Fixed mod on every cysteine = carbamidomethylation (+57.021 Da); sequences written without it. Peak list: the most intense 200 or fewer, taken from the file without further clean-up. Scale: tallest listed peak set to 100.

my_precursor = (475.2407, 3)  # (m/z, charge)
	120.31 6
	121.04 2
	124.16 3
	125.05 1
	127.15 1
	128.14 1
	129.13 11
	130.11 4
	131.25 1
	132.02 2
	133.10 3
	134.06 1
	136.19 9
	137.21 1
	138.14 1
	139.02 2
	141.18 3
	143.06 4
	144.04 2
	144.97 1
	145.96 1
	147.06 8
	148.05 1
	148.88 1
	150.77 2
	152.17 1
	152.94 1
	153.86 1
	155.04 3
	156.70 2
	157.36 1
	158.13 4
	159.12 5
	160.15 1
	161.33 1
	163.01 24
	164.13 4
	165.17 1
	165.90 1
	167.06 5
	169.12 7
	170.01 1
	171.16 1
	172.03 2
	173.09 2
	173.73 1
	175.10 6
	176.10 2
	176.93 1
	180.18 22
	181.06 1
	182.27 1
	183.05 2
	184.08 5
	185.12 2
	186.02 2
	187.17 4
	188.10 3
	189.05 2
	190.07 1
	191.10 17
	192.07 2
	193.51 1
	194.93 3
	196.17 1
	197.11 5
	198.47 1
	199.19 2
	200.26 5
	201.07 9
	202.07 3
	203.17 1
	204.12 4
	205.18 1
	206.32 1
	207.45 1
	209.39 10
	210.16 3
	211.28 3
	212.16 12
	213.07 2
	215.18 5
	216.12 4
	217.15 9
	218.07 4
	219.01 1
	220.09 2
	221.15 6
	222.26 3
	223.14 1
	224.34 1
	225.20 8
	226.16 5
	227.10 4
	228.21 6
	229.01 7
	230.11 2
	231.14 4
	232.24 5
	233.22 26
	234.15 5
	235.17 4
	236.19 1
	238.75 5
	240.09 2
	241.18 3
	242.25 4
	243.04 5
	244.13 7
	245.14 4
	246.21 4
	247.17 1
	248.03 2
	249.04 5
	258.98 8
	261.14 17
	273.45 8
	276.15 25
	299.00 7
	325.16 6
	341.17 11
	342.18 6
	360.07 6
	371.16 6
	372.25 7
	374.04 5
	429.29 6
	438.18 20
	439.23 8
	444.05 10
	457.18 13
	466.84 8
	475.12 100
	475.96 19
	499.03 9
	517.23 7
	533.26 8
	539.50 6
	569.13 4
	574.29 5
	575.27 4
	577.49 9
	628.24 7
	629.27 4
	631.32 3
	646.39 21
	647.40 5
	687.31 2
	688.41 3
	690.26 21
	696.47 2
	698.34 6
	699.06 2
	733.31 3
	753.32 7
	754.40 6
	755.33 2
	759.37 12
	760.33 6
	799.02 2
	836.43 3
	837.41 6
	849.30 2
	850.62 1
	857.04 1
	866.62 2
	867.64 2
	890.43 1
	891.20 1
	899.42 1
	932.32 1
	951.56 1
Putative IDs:
1. EEEEARLKYEK 0.99
Mods: none
Chemical formula: C61H98N16O23
Calculated mass: 1422.6991 Da
Mass error: +0.8 ppm
Matched intensity: 10%
Cleavages seen: 7 of 10
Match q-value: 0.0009
Source protein: Dynein axonemal intermediate chain 7 (DNAI7, Q6TDU7)
Taxon: Homo sapiens
Measured neutral mass: 1422.700 Da
Marked peaks:
| m/z | ion |
|---|---|
| 129.13 | y1-H2O |
| 136.19 | Y immonium |
| 147.06 | y1 |
| 231.14 | a2 |
| 258.98 | b2 |
| 276.15 | y2 |
| 341.17 | y5^2 |
| 429.29 | b7^2 |
| 517.23 | b4 |
| 836.43 | y6 |

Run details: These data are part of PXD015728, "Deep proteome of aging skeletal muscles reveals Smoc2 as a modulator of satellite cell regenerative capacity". Organism of origin: Homo sapiens. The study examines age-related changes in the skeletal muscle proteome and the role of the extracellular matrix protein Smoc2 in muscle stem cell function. Enzyme used for proteolysis: trypsin. Note that the instrument was Orbitrap Fusion Lumos. Low-resolution MS/MS; allow 0.5 m/z on fragment masses.